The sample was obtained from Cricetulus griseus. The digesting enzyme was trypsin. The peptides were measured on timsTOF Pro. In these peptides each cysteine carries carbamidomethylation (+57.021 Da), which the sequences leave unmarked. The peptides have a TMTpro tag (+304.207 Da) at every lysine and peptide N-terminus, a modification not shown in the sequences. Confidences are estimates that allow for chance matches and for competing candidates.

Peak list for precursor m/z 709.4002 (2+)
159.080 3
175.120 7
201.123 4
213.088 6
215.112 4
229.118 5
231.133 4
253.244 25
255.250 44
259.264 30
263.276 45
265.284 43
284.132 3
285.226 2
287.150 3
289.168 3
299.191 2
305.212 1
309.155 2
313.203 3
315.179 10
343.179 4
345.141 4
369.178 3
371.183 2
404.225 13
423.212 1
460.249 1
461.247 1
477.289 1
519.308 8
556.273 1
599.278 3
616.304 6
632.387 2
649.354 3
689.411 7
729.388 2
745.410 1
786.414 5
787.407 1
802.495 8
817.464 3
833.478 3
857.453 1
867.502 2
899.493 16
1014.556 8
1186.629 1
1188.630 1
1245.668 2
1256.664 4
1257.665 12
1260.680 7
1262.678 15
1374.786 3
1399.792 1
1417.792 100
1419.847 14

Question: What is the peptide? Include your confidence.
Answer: VDIGIPDATGR
Estimated confidence: 0.99

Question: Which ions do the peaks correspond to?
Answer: 175.120 is y1, 215.112 is y2-NH3, 305.212 is cleaved tag, 315.179 is y3-H2O, 404.225 is y4, 519.308 is b2, 599.278 is y6-NH3, 616.304 is y6, 632.387 is b3, 689.411 is b4, 729.388 is y7, 786.414 is y8, 802.495 is b5, 899.493 is y9, 1417.792 is precursor

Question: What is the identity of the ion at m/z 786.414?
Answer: m/z 786.414: y8, the last 8 residues (GIPDATGR), charge 1+.

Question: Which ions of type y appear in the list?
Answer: y1, y4, y6, y7, y8 and y9.